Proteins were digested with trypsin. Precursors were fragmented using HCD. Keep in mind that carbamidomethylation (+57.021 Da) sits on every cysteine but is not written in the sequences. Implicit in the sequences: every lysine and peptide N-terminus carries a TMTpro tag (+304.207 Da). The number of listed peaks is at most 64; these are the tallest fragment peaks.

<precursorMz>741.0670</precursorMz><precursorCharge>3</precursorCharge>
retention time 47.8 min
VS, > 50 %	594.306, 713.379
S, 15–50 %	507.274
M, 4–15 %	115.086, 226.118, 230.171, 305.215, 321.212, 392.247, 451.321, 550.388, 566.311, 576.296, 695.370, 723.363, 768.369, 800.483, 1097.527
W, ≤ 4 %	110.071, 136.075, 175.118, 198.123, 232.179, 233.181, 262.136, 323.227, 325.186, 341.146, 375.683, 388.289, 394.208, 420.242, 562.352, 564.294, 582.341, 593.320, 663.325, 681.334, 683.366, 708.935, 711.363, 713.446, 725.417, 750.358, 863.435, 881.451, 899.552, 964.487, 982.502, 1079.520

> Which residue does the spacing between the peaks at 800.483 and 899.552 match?
Between the peaks lies a gap of 99.069, matching valine (V), for which the residue mass is 99.068.

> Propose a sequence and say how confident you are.
DSSSSLTDPQVSYVK
Chance of being right: 99%

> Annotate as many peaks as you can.
y1 at 451.321 | y2 at 550.388 | y3 at 713.446 | y4 at 800.483 | y5 at 899.552 | b1 at 420.242 | b2 at 507.274 | b3 at 594.306 | b4 at 681.334 | b5 at 768.369 | b6 at 881.451 | b7 at 982.502 | b8 at 1097.527 | b3-H2O at 576.296 | b4-H2O at 663.325 | b5-H2O at 750.358 | b6-H2O at 863.435 | b7-H2O at 964.487 | b8-H2O at 1079.520 | a1 at 392.247 | a3 at 566.311 | PQ-CO internal at 198.123 | PQ internal at 226.118 | PQV internal at 325.186 | DPQ internal at 341.146 | Imm-Y at 136.075 | cleaved tag at 305.215